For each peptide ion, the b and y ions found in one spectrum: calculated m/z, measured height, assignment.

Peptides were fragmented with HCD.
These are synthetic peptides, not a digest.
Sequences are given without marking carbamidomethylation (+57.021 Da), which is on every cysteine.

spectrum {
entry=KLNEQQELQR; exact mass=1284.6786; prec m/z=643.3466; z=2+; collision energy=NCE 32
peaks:
1044.507:1.000 y_8
1157.591:0.540 y_9
801.421:0.320 y_6
930.464:0.270 y_7
673.363:0.250 y_5
175.119:0.230 y_1
416.262:0.170 y_3
545.304:0.150 y_4
242.186:0.130 b_2
303.178:0.120 y_2
356.229:0.060 b_3
485.272:0.060 b_4
579.299:0.060 y_9(2+)
870.432:0.050 b_7
983.516:0.050 b_8
1111.574:0.050 b_9
522.757:0.040 y_8(2+)
613.330:0.040 b_5
741.389:0.030 b_6
}

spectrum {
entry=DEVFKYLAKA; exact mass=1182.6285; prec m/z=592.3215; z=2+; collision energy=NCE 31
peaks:
245.077:1.000 b_2
840.498:0.390 y_7
344.145:0.340 b_3
218.150:0.300 y_2
470.287:0.230 y_8(2+)
693.429:0.210 y_6
939.566:0.150 y_8
289.187:0.140 y_3
565.334:0.140 y_5
966.493:0.130 b_8
782.372:0.110 b_6
895.456:0.110 b_7
534.808:0.080 y_9(2+)
402.271:0.070 y_4
491.214:0.070 b_4
420.753:0.060 y_7(2+)
619.309:0.030 b_5
347.218:0.020 y_6(2+)
547.798:0.020 b_9(2+)
}

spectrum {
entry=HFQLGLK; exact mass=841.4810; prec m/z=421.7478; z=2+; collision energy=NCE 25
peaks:
705.429:1.000 y_6
147.113:0.490 y_1
583.299:0.460 b_5
696.383:0.420 b_6
285.135:0.360 b_2
558.361:0.310 y_5
317.218:0.130 y_3
413.193:0.120 b_3
430.302:0.110 y_4
260.197:0.090 y_2
526.277:0.090 b_4
292.153:0.070 b_5(2+)
263.642:0.040 b_4(2+)
}

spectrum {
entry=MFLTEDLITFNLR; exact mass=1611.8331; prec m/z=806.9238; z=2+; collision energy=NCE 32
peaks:
1221.647:1.000 y_10
279.116:0.830 b_2
650.362:0.720 y_5
763.446:0.590 y_6
991.557:0.590 y_8
1120.600:0.580 y_9
1334.731:0.480 y_11
876.530:0.440 y_7
549.314:0.210 y_4
392.200:0.190 b_3
402.246:0.120 y_3
175.119:0.090 y_1
493.248:0.070 b_4
288.203:0.050 y_2
737.317:0.050 b_6
1481.800:0.050 y_12
850.401:0.020 b_7
}

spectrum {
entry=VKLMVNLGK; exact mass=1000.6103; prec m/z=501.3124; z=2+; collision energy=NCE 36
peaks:
774.454:1.000 y_7
661.370:0.550 y_6
431.261:0.420 y_4
530.330:0.360 y_5
204.134:0.290 y_2
317.218:0.260 y_3
451.778:0.240 y_8(2+)
228.171:0.230 b_2
147.113:0.170 y_1
341.255:0.150 b_3
902.549:0.100 y_8
}